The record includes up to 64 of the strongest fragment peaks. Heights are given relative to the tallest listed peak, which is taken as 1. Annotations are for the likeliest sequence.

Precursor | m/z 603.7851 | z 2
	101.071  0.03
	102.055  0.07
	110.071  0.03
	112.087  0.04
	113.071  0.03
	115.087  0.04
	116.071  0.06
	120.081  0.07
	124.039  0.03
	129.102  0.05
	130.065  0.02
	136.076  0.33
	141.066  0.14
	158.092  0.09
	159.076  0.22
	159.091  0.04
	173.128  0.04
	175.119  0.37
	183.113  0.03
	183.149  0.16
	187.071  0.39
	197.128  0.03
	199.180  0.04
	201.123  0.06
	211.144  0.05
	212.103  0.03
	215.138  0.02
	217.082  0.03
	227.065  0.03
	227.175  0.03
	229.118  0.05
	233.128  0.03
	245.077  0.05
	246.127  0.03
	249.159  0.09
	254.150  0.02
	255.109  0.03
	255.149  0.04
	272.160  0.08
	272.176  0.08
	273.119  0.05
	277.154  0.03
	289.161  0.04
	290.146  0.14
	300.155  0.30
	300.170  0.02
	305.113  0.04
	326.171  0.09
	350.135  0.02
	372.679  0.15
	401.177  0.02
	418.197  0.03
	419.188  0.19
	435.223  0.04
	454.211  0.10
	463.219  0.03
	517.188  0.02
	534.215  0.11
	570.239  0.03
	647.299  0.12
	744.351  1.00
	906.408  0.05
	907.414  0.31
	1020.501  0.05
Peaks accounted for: y1 = 175.119 | y2 = 290.146 | y3 = 419.188 | y4 = 534.215 | y5 = 647.299 | y6 = 744.351 | y6²⁺ = 372.679 | y7 = 907.414 | y7²⁺ = 454.211 | y8 = 1020.501 | b2 = 187.071 | b3 = 300.155 | b4 = 463.219 | y1-NH3 = 158.092 | y2-NH3 = 273.119 | y3-H2O = 401.177 | y4-NH3 = 517.188 | a2 = 159.076 | a3 = 272.160 | a4 = 435.223 | int. PL-CO = 183.149 | int. LD-CO = 201.123 | int. PL = 211.144 | int. DE-CO = 217.082 | int. DE-H2O = 227.065 | int. LD = 229.118 | int. DE = 245.077 | int. IY-CO = 249.159 | int. IY = 277.154 | int. PLD = 326.171 | int. PLDED = 570.239 | imm(E) = 102.055 | imm(R-NH3) = 112.087 | imm(Y) = 136.076
Plausible peptides:
  GEIYPLDEDR (99%)
Chemical formula: C52H79N13O20; Theoretical neutral mass: 1205.5564 Da; Mass error: -0.7 ppm; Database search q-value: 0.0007; Protein: Sodium/potassium-transporting ATPase subunit alpha (bma-eat-6, A0A0K0J331); Residues: 514-523; Species: Brugia malayi; Precursor neutral mass: 1205.556 Da

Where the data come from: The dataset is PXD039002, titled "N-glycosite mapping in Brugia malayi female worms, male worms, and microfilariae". Material from Brugia malayi was analysed. Sample conditions: material: microfilariae; time: microfilariae; treatment: PNGase F deglycosylation in 18O water; extract: total tryptic peptides (no enrichment). Peptides were generated by digestion with trypsin. The peptide ions were fragmented by HCD; the mass spectrometer was Q Exactive.